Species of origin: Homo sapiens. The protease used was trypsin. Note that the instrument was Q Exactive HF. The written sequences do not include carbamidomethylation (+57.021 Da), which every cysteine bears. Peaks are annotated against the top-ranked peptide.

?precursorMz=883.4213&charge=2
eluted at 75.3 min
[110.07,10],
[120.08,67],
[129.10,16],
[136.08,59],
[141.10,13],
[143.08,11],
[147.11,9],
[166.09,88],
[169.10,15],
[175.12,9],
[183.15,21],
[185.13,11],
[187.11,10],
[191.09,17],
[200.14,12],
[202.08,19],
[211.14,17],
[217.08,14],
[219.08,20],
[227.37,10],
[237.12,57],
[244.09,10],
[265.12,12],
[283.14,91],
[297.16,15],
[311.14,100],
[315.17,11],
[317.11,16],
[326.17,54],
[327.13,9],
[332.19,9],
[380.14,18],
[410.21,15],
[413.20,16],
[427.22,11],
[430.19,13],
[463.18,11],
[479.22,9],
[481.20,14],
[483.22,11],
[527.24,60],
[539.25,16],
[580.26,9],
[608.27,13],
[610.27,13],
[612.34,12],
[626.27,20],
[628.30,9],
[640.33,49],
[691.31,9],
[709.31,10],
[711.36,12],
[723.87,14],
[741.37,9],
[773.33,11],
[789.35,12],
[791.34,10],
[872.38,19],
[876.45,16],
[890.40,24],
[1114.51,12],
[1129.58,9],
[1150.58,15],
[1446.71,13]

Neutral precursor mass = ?
By the relation M = (m/z − 1.00728) × 2, M is 1764.828 Da.

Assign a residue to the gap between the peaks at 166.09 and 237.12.
That is a gap of 71.03, so it matches alanine (A) (residue mass 71.04).

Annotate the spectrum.
166.09 y1, 237.12 y2, 876.45 y8, 311.14 b2, 410.21 b3, 626.27 b5, 789.35 b6, 332.19 y3-H2O, 479.22 b4-H2O, 608.27 b5-H2O, 872.38 b7-H2O, 283.14 a2, 169.10 internal VS-H2O, 183.15 internal PI-CO, 185.13 internal IA, 187.11 internal VS, 202.08 internal SN, 211.14 internal PI, 217.08 internal SE, 265.12 internal YT, 297.16 internal SNI-H2O, 315.17 internal SNI, 317.11 internal DSN, 326.17 internal PID, 380.14 internal SEY, 413.20 internal PIDS, 427.22 internal TPID, 430.19 internal IDSN, 527.24 internal PIDSN, 640.33 internal PIDSNI, 120.08 immonium F, 136.08 immonium Y

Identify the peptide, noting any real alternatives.
1. YFVSEYTPIDSNIAF	near certain

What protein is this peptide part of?
NPC intracellular cholesterol transporter 1 (NPC1, O15118), residues 297 to 311.

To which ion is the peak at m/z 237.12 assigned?
The ion observed at m/z 237.12 is y2. It represents the last 2 residues (AF), charge 1+.

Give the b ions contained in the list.
b2, b3, b5 and b6.